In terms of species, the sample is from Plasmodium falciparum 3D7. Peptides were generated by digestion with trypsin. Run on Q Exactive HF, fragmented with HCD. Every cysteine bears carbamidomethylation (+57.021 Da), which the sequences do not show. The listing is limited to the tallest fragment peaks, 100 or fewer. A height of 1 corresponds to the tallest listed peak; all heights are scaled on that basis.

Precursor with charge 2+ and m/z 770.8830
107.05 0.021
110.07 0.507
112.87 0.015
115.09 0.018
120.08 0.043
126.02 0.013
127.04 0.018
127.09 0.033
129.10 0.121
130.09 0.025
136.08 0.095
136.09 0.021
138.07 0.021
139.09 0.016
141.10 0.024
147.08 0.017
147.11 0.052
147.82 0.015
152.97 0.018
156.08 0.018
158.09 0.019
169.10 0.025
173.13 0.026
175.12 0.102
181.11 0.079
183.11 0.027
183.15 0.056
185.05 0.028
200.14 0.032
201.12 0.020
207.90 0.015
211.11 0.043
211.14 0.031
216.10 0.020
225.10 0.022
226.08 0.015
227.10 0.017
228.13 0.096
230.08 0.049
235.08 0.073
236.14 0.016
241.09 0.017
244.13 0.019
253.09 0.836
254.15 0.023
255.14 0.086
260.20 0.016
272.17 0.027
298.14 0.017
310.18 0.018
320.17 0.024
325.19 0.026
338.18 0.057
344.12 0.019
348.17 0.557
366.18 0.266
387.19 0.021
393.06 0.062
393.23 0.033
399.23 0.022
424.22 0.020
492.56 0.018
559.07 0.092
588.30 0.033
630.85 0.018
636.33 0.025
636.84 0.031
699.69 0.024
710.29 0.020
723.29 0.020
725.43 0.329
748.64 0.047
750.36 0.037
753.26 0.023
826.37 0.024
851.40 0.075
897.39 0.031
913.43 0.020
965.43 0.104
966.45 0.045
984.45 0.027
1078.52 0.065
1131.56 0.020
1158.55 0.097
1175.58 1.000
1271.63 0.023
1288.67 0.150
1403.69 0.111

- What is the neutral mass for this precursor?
  M = (m/z − 1.00728) × 2 = 1539.751 Da.

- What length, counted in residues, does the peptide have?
  13 amino acid residues.

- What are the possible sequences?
  HDIPLNTNNEFAR
ID confidence: 0.99

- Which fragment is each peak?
  110.07	immonium H
120.08	immonium F
158.09	y1-NH3
175.12	y1
183.15	internal-IP-CO
200.14	internal-LN-CO
211.14	internal-IP
216.10	internal-NT
225.10	a2
228.13	internal-LN
235.08	b2-H2O
253.09	b2
325.19	internal-PLN
338.18	a3
348.17	b3-H2O
366.18	b3
393.23	y3
588.30	y10^2
636.33	y11-NH3^2
750.36	y6
851.40	y7
965.43	y8
1078.52	y9
1158.55	y10-NH3
1175.58	y10
1271.63	y11-NH3
1288.67	y11
1403.69	y12

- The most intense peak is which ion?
  The peak at m/z 1175.58 comes from y10, that is, the last 10 residues (PLNTNNEFAR), charge 1+.